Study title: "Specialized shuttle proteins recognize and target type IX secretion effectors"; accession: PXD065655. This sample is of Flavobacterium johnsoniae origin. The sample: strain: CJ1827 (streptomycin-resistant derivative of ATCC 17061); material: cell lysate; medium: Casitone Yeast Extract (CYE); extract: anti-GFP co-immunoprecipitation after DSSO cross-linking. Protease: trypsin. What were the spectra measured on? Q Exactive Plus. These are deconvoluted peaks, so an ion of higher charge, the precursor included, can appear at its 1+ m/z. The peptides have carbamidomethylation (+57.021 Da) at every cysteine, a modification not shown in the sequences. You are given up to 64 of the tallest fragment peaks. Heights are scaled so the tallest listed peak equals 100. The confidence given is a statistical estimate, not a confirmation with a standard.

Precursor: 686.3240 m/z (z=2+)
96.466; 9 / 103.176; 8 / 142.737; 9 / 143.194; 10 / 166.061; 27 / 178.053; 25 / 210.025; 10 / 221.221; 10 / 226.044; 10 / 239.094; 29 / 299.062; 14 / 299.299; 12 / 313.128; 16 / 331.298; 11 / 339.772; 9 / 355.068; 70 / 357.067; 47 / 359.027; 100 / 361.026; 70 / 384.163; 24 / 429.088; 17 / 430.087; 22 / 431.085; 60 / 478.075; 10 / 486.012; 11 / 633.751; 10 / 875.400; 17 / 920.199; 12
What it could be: {"[Formyl]-HFALNNQETNR": "40%"}
Neutral mass: 1370.633 Da
Peak labels: b1 166.061 | b2 313.128 | b3 384.163 | y7 875.400